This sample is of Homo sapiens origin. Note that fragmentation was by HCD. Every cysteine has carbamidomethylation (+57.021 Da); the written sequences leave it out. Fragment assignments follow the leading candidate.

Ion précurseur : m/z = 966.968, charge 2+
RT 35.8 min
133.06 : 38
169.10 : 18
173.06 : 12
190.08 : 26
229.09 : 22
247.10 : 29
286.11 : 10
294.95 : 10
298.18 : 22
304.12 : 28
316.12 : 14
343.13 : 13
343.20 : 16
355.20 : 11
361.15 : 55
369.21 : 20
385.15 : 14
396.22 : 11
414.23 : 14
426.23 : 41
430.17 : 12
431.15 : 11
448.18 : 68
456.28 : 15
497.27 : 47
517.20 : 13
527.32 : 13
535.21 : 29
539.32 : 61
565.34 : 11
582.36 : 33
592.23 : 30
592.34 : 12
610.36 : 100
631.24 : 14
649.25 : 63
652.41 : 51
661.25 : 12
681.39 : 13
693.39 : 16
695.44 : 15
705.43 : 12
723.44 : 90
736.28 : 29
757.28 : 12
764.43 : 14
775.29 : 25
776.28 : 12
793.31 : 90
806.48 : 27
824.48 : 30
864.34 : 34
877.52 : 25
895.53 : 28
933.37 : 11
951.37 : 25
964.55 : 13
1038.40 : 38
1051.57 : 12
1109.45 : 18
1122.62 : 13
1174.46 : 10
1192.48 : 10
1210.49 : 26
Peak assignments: y1 133.06; b2 169.10; y2-NH3 173.06; y2 190.08; y3-H2O 229.09; y3 247.10; y4-H2O 286.11; PVT internal 298.18; y4 304.12; TGAL internal 343.20; PVTG internal 355.20; y5 361.15; b4 369.21; b5 426.23; y6-H2O 430.17; y6-NH3 431.15; y6 448.18; b6 497.27; y7-H2O 517.20; y7 535.21; PVTGAL internal 539.32; a7 582.36; y8 592.23; b7-H2O 592.34; b7 610.36; y9-H2O 631.24; y9 649.25; a8 695.44; b8-H2O 705.43; b8 723.44; y10 736.28; y11-H2O 775.29; y11-NH3 776.28; y11 793.31; b9-H2O 806.48; b9 824.48; y12 864.34; b10-H2O 877.52; b10 895.53; y13-H2O 933.37; y13 951.37; b11-H2O 964.55; y14 1038.40; b12-H2O 1051.57; y15 1109.45; b13-H2O 1122.62; y16-H2O 1192.48; y16 1210.49
Best candidate: APVTGALITASSAGSGGSSGGGGN
How sure: 99%
Mods: none; Calculated mass: 1931.9185 Da; Share of listed intensity explained: 85%; Cleavages seen: 21 of 23; Taxon: Homo sapiens